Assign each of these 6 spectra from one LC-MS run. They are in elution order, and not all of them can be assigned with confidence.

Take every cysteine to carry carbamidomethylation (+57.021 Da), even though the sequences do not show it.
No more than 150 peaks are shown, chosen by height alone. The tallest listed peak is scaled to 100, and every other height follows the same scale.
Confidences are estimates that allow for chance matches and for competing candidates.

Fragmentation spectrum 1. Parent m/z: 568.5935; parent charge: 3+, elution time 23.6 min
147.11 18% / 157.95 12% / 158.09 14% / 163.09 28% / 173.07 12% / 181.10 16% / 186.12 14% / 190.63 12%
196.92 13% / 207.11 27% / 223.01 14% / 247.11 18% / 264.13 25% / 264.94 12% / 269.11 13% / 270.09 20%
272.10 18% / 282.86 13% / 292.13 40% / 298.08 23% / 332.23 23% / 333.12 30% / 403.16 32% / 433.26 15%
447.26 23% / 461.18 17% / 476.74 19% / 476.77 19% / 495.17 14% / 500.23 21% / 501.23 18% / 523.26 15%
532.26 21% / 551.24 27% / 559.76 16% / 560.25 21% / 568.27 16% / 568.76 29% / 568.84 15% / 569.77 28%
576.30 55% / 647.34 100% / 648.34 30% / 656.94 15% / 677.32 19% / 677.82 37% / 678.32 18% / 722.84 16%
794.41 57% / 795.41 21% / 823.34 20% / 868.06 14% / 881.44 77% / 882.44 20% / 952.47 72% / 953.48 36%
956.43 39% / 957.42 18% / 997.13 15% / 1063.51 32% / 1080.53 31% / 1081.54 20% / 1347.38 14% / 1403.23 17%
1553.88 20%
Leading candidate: NW(+31.99)QYQASFAEDGKK
Reliability: highly likely
Order taken from the database: N1-W2, G12-K13
Ions assigned:
647.34: y6
881.44: y8
952.47: y9
794.41: y7
576.30: y5
292.13: internal QY
677.82: y12-NH3++
953.48: y9 M+1
1063.51: y10-NH3
1080.53: y10
333.12: b2
648.34: y6 M+1
264.13: internal QY-CO
447.26: y4
332.23: y3
795.41: y7 M+1
532.26: y10-NH3++
1081.54: y10 M+1
823.34: b6
882.44: y8 M+1
677.32: y12-H2O++
476.74: y9++
147.11: y1
678.32: y12-NH3++ M+1
461.18: b3
186.12: internal GK

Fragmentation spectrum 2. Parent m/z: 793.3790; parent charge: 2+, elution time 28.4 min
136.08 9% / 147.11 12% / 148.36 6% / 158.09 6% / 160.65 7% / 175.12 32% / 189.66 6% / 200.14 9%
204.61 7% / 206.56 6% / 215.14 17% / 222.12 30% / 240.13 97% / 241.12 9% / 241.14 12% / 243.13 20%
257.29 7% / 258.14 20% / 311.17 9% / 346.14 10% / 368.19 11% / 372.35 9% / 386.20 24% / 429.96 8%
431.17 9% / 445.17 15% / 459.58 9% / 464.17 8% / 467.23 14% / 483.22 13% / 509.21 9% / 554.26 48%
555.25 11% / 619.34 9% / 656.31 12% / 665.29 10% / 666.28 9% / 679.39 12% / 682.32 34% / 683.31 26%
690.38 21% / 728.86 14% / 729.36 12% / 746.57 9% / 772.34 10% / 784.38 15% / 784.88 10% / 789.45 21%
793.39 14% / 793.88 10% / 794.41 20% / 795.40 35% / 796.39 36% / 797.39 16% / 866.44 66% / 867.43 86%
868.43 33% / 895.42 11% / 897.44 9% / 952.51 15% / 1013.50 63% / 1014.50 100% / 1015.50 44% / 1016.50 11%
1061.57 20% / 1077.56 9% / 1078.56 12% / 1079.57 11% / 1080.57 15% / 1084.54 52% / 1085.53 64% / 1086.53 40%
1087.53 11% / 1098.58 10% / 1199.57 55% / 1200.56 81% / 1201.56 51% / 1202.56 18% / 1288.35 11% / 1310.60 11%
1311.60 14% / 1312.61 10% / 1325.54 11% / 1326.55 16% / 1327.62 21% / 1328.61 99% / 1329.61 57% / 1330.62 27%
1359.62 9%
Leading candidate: EKQDAFAIQ(+0.98)SYER
Reliability: highly likely
Order taken from the database: Y11-E12
Ions assigned:
1014.50: y8
1328.61: y11
240.13: b2-H2O
867.43: y7
1200.56: y10
1085.53: y9
1329.61: y11 M+1
1201.56: y10 M+1
554.26: y4
1015.50: y8 M+1
1086.53: y9 M+1
796.39: y6
868.43: y7 M+1
175.12: y1
1330.62: y11 M+2
683.31: y5
386.20: b3
258.14: b2
243.13: internal IQ(+0.98)
1202.56: y10 M+2
215.14: internal IQ(+0.98)-CO
797.39: y6 M+1
784.38: precursor-H2O++
1311.60: y11-NH3
728.86: y12++
467.23: y3
483.22: b4-H2O
656.31: y11-NH3++
729.36: y12++ M+1
241.14: b2-H2O M+1
1310.60: y11-H2O
1087.53: y9 M+2
368.19: b3-H2O
1016.50: y8 M+2
555.25: y4 M+1
665.29: y5-H2O
1312.61: y11-NH3 M+1
136.08: imm Y
666.28: y5-NH3
241.12: b2-NH3
158.09: y1-NH3

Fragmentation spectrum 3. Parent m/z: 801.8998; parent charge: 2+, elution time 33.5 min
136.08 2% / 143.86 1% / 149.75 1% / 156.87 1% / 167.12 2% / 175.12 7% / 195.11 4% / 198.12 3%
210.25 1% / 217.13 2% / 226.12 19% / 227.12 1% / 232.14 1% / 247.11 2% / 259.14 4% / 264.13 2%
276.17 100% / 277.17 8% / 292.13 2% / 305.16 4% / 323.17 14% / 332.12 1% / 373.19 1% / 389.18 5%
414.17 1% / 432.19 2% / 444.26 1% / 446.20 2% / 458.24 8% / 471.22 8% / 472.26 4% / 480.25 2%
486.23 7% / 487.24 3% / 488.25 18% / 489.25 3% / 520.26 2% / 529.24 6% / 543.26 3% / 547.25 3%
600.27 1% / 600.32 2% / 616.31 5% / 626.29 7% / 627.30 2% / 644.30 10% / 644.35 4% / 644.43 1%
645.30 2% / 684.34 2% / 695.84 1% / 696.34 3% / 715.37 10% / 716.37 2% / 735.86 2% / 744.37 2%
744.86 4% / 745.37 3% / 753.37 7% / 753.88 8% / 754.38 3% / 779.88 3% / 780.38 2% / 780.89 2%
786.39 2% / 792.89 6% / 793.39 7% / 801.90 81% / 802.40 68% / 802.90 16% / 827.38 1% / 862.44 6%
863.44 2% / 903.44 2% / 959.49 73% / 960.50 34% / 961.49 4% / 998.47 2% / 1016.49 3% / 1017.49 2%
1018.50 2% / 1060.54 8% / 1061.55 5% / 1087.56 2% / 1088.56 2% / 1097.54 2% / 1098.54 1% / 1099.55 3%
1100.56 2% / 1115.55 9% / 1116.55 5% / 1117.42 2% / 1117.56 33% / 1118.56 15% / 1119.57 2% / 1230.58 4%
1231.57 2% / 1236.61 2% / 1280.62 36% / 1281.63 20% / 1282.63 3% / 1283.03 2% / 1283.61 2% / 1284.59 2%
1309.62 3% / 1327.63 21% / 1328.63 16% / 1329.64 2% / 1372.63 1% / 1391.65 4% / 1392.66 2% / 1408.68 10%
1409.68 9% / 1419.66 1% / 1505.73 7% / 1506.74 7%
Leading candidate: PPQYGTPFAGVPDTR
Reliability: almost certain
Order taken from the database: A9-G10, P12-D13
Ions assigned:
276.17: y2
801.90: precursor++
959.49: y9
802.40: precursor++ M+1
1280.62: y12
960.50: y9 M+1
1117.56: y11
1327.63: b13
1281.63: y12 M+1
226.12: internal PQ
488.25: y4
1328.63: b13 M+1
802.90: precursor++ M+2
1118.56: y11 M+1
323.17: b3
1408.68: y13
715.37: y7
644.30: b6
1409.68: y13 M+1
1115.55: b11
471.22: y4-NH3
753.88: y14++ M+1
1060.54: y10
277.17: y2 M+1
458.24: a4
626.29: b6-H2O
1505.73: y14
793.39: precursor-H2O++ M+1
753.37: y14++
1506.74: y14 M+1
175.12: y1
486.23: b4
862.44: y8
792.89: precursor-H2O++
389.18: internal PQY
1116.55: b11 M+1
616.31: a6
1061.55: y10 M+1
305.16: b3-H2O
1391.65: y13-NH3
961.49: y9 M+2
195.11: b2
744.86: y14-NH3++
472.26: internal PFAGV
259.14: y2-NH3
1282.63: y12 M+2
1099.55: y11-H2O
547.25: internal PQYGT
1016.49: b10
745.37: y14-NH3++ M+1
754.38: y14++ M+2
543.26: b5
1309.62: b13-H2O
489.25: y4 M+1
487.24: b4 M+1
198.12: internal PQ-CO
1119.57: y11 M+2
264.13: internal QY-CO
292.13: internal QY
1087.56: a11
744.37: y14-H2O++
1392.66: y13-NH3 M+1
998.47: b10-H2O
1088.56: a11 M+1
480.25: y9++
1018.50: b10 M+2
1017.49: b10 M+1
1329.64: b13 M+2
136.08: imm Y
627.30: b6-H2O M+1
1097.54: b11-H2O
863.44: y8 M+1
716.37: y7 M+1
167.12: a2
1100.56: y11-H2O M+1
446.20: internal PQYG
645.30: b6 M+1
695.84: y13-H2O++
1098.54: b11-H2O M+1
373.19: y3-H2O
227.12: internal PQ M+1

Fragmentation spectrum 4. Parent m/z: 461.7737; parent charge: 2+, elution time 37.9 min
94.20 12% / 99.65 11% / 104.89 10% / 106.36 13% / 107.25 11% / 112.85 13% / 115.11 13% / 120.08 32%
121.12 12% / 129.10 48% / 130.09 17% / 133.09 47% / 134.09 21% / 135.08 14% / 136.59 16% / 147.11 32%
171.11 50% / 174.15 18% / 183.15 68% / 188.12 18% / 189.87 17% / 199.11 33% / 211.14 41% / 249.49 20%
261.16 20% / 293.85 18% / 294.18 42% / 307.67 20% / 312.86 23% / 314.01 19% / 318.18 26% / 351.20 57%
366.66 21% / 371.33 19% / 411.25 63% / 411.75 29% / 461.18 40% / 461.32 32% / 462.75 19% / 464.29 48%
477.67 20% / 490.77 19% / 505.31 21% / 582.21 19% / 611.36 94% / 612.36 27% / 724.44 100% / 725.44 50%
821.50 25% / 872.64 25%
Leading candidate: TPLFIGFK
Reliability: almost certain
Order taken from the database: none
Ions assigned:
724.44: y6
611.36: y5
183.15: internal PL-CO
411.25: y7++
351.20: y3
171.11: a2
725.44: y6 M+1
464.29: y4
129.10: y1-H2O
294.18: y2
211.14: internal PL
199.11: b2
147.11: y1
120.08: imm F
411.75: y7++ M+1
612.36: y5 M+1
318.18: internal FIG
821.50: y7
261.16: internal LF
130.09: y1-NH3

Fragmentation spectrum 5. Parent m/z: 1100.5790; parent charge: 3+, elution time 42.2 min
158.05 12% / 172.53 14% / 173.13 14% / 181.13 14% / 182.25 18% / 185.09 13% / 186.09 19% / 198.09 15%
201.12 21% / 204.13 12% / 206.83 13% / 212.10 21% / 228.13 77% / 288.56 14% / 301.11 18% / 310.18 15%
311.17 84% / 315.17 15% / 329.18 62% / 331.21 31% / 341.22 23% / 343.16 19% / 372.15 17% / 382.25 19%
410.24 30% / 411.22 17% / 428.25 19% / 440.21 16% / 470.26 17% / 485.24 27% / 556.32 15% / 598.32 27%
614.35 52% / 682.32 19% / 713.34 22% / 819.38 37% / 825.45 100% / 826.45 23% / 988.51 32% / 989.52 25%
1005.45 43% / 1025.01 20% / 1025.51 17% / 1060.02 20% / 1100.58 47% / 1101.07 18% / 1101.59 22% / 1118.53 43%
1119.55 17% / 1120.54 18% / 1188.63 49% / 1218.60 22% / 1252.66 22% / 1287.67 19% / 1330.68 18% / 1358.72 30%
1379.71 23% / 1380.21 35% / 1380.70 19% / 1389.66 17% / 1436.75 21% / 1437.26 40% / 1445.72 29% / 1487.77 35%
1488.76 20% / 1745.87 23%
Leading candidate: LNTVIANADIIITTTGN(+0.98)KDIVLGEHFEQMK
Reliability: more likely than not
Ions assigned:
311.17: b3-H2O
228.13: b2
329.18: b3
1100.58: precursor+++
1118.53: y9
1005.45: y8
1437.26: y26++ M+1
819.38: y6
410.24: b4-H2O
1445.72: y12
1745.87: y15
1436.75: y26++
1025.01: y18++
428.25: b4
1287.67: y23++
682.32: y5
301.11: internal NAD
1330.68: y11
411.22: b4-NH3
372.15: internal ANAD
1025.51: y18++ M+1
315.17: internal NTV

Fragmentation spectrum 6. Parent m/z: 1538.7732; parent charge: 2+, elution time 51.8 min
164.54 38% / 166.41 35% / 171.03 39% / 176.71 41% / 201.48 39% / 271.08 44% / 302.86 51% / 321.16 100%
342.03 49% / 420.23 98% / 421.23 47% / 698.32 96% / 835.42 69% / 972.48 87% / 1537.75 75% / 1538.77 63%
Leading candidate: (+26.02)-FFVYDLQNNQIIDQGLVAHGSGSETGIK
Reliability: less likely
Ions assigned:
321.16: b2
420.23: b3
698.32: b5
972.48: y10
835.42: y9
1538.77: precursor++

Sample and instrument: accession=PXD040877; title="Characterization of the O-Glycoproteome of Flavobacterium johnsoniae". The analysed material came from Flavobacterium johnsoniae UW101. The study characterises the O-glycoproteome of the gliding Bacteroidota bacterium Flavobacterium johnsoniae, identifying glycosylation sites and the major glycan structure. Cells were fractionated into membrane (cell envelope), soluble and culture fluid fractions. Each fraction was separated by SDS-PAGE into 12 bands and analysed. Conditions of this sample: strain: UW101; extract: SDS-PAGE gel bands, trypsin digest. The digesting enzyme was trypsin. MS used: Orbitrap Fusion Lumos.